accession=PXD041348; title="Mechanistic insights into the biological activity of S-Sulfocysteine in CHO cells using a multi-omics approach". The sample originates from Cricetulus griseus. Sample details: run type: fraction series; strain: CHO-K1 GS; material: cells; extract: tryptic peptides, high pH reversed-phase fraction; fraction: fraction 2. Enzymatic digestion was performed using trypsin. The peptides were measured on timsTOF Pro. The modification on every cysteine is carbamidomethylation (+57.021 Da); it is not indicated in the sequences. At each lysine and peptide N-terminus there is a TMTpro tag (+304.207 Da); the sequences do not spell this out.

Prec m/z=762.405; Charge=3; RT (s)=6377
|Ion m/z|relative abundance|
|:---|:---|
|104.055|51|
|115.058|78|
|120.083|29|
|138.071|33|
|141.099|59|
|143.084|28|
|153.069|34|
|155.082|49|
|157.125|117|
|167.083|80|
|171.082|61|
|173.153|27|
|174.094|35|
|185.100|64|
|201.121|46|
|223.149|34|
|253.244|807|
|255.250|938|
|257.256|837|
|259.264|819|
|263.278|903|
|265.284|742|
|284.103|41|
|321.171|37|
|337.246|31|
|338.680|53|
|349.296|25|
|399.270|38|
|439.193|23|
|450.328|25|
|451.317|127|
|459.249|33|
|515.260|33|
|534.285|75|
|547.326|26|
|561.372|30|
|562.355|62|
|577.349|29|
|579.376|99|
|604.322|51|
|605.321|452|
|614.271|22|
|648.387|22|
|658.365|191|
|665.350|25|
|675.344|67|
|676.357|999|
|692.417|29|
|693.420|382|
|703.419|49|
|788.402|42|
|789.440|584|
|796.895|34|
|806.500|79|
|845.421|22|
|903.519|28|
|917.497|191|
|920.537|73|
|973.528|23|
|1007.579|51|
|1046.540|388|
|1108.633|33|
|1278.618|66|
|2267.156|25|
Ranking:
1) GDGAALQEMTSNINQK (confidence 99%)
Bond coverage: 13 of 15
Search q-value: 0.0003
Fragment matches: 104.06 -> Imm-M, 451.32 -> y1, 459.25 -> b2-H2O, 534.29 -> b3, 562.36 -> y2-NH3, 579.38 -> y2, 605.32 -> b4, 676.36 -> b5, 693.42 -> y3, 789.44 -> b6, 806.50 -> y4, 903.52 -> y5-NH3, 917.50 -> b7, 920.54 -> y5, 1007.58 -> y6, 1046.54 -> b8, 1108.63 -> y7, 1278.62 -> b10